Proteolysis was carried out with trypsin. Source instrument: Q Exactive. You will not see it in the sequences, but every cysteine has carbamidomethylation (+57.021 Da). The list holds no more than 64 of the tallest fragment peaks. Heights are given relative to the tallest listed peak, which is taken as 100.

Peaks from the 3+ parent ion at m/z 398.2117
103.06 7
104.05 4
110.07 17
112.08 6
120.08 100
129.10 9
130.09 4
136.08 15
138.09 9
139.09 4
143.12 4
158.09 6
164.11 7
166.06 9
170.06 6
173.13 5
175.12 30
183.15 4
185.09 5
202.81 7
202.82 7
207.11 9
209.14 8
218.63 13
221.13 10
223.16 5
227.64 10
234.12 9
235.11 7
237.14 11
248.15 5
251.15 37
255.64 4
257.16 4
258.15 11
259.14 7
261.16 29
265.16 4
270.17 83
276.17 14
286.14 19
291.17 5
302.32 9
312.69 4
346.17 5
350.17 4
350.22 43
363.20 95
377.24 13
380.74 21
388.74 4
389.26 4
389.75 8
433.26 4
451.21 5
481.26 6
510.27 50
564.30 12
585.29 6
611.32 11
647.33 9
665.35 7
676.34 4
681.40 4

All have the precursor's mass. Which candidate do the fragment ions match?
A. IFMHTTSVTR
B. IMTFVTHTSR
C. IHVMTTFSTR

C fits best.

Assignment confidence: 0.99
Interpreted peaks:
Imm-M 104.05
Imm-H 110.07
Imm-F 120.08
y1-NH3 158.09
y1 175.12
internal-FS-CO 207.11
internal-HV-CO 209.14
a2 223.16
internal-FS 235.11
internal-HV 237.14
b2 251.15
y4++ 255.64
y2-NH3 259.14
y2 276.17
y3-NH3 346.17
b3 350.22
y3 363.20
b4 481.26
y4 510.27
b5-H2O 564.30
y5 611.32
b6-H2O 665.35